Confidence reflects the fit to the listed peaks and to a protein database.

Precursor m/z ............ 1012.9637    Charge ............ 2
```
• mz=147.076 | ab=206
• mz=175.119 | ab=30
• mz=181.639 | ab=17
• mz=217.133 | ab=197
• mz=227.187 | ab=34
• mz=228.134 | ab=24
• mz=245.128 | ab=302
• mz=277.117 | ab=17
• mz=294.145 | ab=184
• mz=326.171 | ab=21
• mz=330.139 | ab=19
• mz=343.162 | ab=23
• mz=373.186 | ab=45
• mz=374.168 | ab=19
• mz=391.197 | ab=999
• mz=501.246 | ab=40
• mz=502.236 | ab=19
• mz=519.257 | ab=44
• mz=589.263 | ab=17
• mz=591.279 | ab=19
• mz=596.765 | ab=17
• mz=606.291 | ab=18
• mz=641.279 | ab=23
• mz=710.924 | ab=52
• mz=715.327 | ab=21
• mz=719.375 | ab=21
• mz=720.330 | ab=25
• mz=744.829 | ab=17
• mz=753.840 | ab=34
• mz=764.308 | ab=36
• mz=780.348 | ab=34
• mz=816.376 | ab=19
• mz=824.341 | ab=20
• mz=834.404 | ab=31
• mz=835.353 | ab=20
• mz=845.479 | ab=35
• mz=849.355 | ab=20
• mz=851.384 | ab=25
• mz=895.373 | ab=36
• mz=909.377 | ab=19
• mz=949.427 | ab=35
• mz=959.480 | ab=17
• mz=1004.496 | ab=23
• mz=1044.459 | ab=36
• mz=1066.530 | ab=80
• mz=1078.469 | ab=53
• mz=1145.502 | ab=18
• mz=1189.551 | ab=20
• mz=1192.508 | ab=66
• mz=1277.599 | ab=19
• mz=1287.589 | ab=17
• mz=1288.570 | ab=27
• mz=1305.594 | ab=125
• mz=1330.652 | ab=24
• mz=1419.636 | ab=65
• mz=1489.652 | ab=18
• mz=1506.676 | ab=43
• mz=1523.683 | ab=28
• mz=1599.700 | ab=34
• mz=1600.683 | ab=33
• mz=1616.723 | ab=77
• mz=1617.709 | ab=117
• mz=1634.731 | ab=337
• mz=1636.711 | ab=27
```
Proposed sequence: GGLDFTKDDENINSQPFQ
Estimated probability: 99%
Mods: none
Molecular formula: C87H129N23O33
Monoisotopic mass: 2023.9123 Da
Intensity explained: 80%
Cleavages seen: 14 of 17
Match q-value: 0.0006
Specificity: one end was not made by the enzyme
Residues whose order the peaks leave open: G1-L3, F5-T6
Peaks accounted for:
```
• mz=147.076 | ab=206 | id=y1
• mz=175.119 | ab=30 | id=n/a
• mz=181.639 | ab=17 | id=n/a
• mz=217.133 | ab=197 | id=int PF-CO
• mz=227.187 | ab=34 | id=n/a
• mz=228.134 | ab=24 | id=b3
• mz=245.128 | ab=302 | id=int PF
• mz=277.117 | ab=17 | id=y2-NH3
• mz=294.145 | ab=184 | id=y2
• mz=326.171 | ab=21 | id=n/a
• mz=330.139 | ab=19 | id=int NSQ
• mz=343.162 | ab=23 | id=b4
• mz=373.186 | ab=45 | id=y3-H2O
• mz=374.168 | ab=19 | id=y3-NH3
• mz=391.197 | ab=999 | id=y3
• mz=501.246 | ab=40 | id=y4-H2O
• mz=502.236 | ab=19 | id=n/a
• mz=519.257 | ab=44 | id=y4
• mz=589.263 | ab=17 | id=y5-NH3
• mz=591.279 | ab=19 | id=b6
• mz=596.765 | ab=17 | id=b11++
• mz=606.291 | ab=18 | id=y5
• mz=641.279 | ab=23 | id=n/a
• mz=710.924 | ab=52 | id=n/a
• mz=715.327 | ab=21 | id=n/a
• mz=719.375 | ab=21 | id=b7
• mz=720.330 | ab=25 | id=y6
• mz=744.829 | ab=17 | id=b14-H2O++
• mz=753.840 | ab=34 | id=b14++
• mz=764.308 | ab=36 | id=n/a
• mz=780.348 | ab=34 | id=n/a
• mz=816.376 | ab=19 | id=n/a
• mz=824.341 | ab=20 | id=n/a
• mz=834.404 | ab=31 | id=b8
• mz=835.353 | ab=20 | id=n/a
• mz=845.479 | ab=35 | id=n/a
• mz=849.355 | ab=20 | id=n/a
• mz=851.384 | ab=25 | id=n/a
• mz=895.373 | ab=36 | id=n/a
• mz=909.377 | ab=19 | id=n/a
• mz=949.427 | ab=35 | id=b9
• mz=959.480 | ab=17 | id=n/a
• mz=1004.496 | ab=23 | id=n/a
• mz=1044.459 | ab=36 | id=n/a
• mz=1066.530 | ab=80 | id=n/a
• mz=1078.469 | ab=53 | id=b10
• mz=1145.502 | ab=18 | id=n/a
• mz=1189.551 | ab=20 | id=n/a
• mz=1192.508 | ab=66 | id=b11
• mz=1277.599 | ab=19 | id=a12
• mz=1287.589 | ab=17 | id=b12-H2O
• mz=1288.570 | ab=27 | id=b12-NH3
• mz=1305.594 | ab=125 | id=b12
• mz=1330.652 | ab=24 | id=n/a
• mz=1419.636 | ab=65 | id=b13
• mz=1489.652 | ab=18 | id=b14-NH3
• mz=1506.676 | ab=43 | id=b14
• mz=1523.683 | ab=28 | id=n/a
• mz=1599.700 | ab=34 | id=n/a
• mz=1600.683 | ab=33 | id=n/a
• mz=1616.723 | ab=77 | id=b15-H2O
• mz=1617.709 | ab=117 | id=b15-NH3
• mz=1634.731 | ab=337 | id=b15
• mz=1636.711 | ab=27 | id=n/a
```

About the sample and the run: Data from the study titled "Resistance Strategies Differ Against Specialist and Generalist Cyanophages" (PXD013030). Experimental condition: organism: Synechococcus; treatment: cyanophage infection. Digested with trypsin. MS2 spectra: HCD, acquired on Q Exactive.